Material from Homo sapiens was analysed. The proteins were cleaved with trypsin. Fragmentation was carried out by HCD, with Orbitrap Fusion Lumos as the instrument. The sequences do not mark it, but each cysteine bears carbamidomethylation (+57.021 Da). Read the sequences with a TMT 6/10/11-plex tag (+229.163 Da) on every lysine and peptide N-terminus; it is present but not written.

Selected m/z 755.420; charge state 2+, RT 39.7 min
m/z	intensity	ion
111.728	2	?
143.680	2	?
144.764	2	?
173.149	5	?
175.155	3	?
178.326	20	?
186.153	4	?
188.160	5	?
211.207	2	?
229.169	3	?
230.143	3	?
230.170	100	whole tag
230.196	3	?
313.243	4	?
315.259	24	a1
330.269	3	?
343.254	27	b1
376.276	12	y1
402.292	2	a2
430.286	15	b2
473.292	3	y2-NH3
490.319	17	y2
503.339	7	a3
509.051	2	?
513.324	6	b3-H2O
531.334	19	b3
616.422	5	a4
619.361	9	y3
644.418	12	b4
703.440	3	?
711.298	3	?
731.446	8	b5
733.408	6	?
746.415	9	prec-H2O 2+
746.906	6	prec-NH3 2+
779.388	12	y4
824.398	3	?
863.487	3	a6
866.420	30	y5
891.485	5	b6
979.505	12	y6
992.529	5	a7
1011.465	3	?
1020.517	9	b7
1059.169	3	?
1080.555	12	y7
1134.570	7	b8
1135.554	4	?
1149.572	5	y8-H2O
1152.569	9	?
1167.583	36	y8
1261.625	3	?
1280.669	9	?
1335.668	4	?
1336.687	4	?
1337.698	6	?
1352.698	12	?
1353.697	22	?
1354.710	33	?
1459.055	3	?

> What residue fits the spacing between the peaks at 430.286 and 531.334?
The step is 101.048; threonine (T) has residue mass 101.048 and matches it.

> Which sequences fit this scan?
ISTLSCENK (firm, 99%)

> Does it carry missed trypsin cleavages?
None present.

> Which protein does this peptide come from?
Interleukin-18 (IL18, Q14116), residues 107 to 115.

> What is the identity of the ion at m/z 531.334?
At m/z 531.334 the ion is b3, which denotes the first 3 residues (IST), charge 1+.